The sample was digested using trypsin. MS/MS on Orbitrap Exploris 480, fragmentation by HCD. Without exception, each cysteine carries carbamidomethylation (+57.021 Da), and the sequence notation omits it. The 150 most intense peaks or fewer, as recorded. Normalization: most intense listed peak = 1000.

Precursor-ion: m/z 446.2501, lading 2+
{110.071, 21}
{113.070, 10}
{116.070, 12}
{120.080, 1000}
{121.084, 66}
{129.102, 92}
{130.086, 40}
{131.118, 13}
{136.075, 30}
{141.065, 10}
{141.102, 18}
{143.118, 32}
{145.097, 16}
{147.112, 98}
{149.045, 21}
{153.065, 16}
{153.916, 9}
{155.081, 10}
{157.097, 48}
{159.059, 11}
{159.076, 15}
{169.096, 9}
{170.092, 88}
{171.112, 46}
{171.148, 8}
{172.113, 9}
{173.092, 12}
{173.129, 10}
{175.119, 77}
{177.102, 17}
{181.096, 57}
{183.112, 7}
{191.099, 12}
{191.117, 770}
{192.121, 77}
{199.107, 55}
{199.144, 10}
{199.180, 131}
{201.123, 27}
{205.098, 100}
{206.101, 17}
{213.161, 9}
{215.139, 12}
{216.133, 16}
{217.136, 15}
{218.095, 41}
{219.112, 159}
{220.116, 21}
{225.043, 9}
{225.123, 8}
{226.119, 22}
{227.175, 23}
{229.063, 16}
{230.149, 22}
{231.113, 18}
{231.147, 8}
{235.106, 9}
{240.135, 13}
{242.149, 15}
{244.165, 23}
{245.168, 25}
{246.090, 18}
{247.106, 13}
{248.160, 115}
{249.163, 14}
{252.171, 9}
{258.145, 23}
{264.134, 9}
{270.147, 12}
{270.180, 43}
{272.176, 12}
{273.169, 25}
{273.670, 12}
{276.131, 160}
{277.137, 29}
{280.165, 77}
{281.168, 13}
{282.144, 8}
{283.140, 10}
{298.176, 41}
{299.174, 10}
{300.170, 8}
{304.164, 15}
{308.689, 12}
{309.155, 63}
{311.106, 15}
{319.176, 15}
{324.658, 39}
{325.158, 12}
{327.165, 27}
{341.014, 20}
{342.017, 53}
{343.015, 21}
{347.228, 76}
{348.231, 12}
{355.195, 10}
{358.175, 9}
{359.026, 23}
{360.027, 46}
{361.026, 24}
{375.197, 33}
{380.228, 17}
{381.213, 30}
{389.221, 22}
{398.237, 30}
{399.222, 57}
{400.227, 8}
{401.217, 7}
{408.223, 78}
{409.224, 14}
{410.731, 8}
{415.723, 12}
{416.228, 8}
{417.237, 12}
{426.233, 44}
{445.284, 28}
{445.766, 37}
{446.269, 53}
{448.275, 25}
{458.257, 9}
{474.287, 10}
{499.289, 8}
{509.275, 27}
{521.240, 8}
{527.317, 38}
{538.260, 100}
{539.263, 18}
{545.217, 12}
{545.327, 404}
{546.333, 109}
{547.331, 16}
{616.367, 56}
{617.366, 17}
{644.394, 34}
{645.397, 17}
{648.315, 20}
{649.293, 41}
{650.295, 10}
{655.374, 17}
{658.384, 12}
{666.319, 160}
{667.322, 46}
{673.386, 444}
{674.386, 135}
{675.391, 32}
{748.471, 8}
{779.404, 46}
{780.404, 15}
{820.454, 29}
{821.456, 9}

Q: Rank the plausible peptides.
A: {"AFGAPTVTK": "99%"}

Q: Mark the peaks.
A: imm. F 120.080, imm. F 13C 121.084, y(1)-H2O 129.102, y(1)-NH3 130.086, internal AP-CO 141.102, y(1) 147.112, internal AP 169.096, internal PT-CO 171.112, internal TV-CO 173.129, internal FG-CO 177.102, internal PT-H2O 181.096, internal TV-H2O 183.112, a(2) 191.117, a(2) 13C 192.121, internal PT 199.107, internal TV 201.123, internal FG 205.098, internal FG 13C 206.101, b(2) 219.112, b(2) 13C 220.116, internal GAP 226.119, y(2)-H2O 230.149, y(2) 248.160, y(2) 13C 249.163, y(5)^2 273.169, y(5)^2 13C 273.670, b(3) 276.131, b(3) 13C 277.137, internal PTV-H2O 280.165, internal PTV-H2O 13C 281.168, internal PTV 298.176, y(6)-NH3^2 300.170, y(6)^2 308.689, internal GAPT 327.165, y(3) 347.228, y(3) 13C 348.231, internal PTVT 399.222, internal PTVT 13C 400.227, y(8)^2 410.731, y(4) 448.275, y(5)-H2O 527.317, y(5) 545.327, y(5) 13C 546.333, y(6) 616.367, y(6) 13C 617.366, y(7)-H2O 655.374, y(7) 673.386, y(7) 13C 674.386, y(7) 13C2 675.391, y(8) 820.454, y(8) 13C 821.456

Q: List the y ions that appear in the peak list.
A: y1, y2, y3, y4, y5, y6, y7 and y8.